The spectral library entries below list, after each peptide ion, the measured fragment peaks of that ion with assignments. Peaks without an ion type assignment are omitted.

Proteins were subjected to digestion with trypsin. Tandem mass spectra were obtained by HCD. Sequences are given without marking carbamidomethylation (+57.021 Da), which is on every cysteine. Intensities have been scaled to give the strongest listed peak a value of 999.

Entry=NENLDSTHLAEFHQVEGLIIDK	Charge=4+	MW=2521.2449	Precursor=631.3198
216.0984|984 a2, 226.0829|496 b2-H2O, 227.0654|218 b2-NH3, 244.0936|615 b2, 262.1408|999 y2, 375.2255|768 y3, 488.3100|301 y4, 576.3311|155 y10(2+), 649.8599|213 y11(2+), 658.4167|216 y6
684.6888|364 y18(3+), 749.9031|278 y13(2+), 787.4595|406 y7, 806.4376|296 y14(2+), 886.5250|503 y8, 1026.5369|216 y18(2+)
Estimated confidence: 99%